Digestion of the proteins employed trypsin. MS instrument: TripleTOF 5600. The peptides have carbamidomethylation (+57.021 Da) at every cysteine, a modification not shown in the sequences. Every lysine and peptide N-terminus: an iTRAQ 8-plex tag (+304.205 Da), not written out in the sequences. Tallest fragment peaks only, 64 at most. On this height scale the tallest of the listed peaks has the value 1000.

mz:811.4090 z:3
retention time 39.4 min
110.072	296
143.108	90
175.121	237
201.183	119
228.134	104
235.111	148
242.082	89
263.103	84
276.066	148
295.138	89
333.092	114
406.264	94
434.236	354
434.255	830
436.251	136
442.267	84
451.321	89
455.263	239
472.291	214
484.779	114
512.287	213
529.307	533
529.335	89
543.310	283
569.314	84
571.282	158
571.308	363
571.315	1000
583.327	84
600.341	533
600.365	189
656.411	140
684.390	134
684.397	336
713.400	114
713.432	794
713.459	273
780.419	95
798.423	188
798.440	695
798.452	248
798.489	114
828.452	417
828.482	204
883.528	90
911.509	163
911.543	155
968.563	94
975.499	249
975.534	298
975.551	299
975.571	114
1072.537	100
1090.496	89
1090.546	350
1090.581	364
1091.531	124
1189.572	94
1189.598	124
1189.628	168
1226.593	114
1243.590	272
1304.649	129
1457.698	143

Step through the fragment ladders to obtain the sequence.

Precursor m/z 811.4090 at 3+ works out to 2431.205 Da neutral mass.

y ladder, starting at 19.018 for water plus a proton, read from the C-terminus:
y1 175.121: +156.103 = R
y? 472.291: +297.170 = a gap of unknown composition
y? 529.307: +57.016 = G
y? 600.341: +71.034 = A
y? 713.432: +113.091 = L/I
y? 828.452: +115.020 = D
y? 975.534: +147.082 = F
y? 1090.546: +115.012 = D
y? 1189.628: +99.082 = V
y? 1304.649: +115.021 = D
Whole peptide (MH+) minus the last y ion: 1127.56 = a gap of unknown composition

b series from the N-terminal end, starting value H+ (1.007):
b1 434.255: +433.248 = E with the terminal +304.21
b2 571.315: +137.060 = H
b3 684.397: +113.082 = L/I
b4 798.440: +114.043 = N
b5 911.509: +113.069 = L/I
b? 1243.590: +332.081 = a gap of unknown composition
b? 1457.698: +214.108 = a gap consistent with D + V

Between the cleavages of b 911.509 and y 1304.649, by the precursor mass: 217.06 = a gap consistent with C(+57.02) + G

These steps get as far as EHLNL{217.06}DVDFDLAG{297.170}R, leaving the gaps open. L is written for L/I.

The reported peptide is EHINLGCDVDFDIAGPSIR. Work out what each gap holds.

217.06 Da is GC(+57.02), whose residues add up to 217.052.
297.170 Da is PSI, whose residues add up to 297.169.
The peptide's calculated mass is 2431.211 Da.

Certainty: 99%
Peak labels:
175.12  y1
472.29  y4
529.31  y5
600.34  y6
713.43  y7
828.45  y8
975.53  y9
1090.55  y10
1189.63  y11
1304.65  y12
434.26  b1
571.32  b2
684.40  b3
798.44  b4
911.51  b5
968.56  b6
484.78  b6(2+)
1243.59  b8
1457.70  b10
455.26  y4-NH3
228.13  y4-NH3(2+)
512.29  y5-NH3
583.33  y6-NH3
1072.54  y10-H2O
780.42  b4-H2O
1226.59  b8-NH3
406.26  a1
543.31  a2
656.41  a3
883.53  a5
263.10  int DF
276.07  int CD
110.07  imm H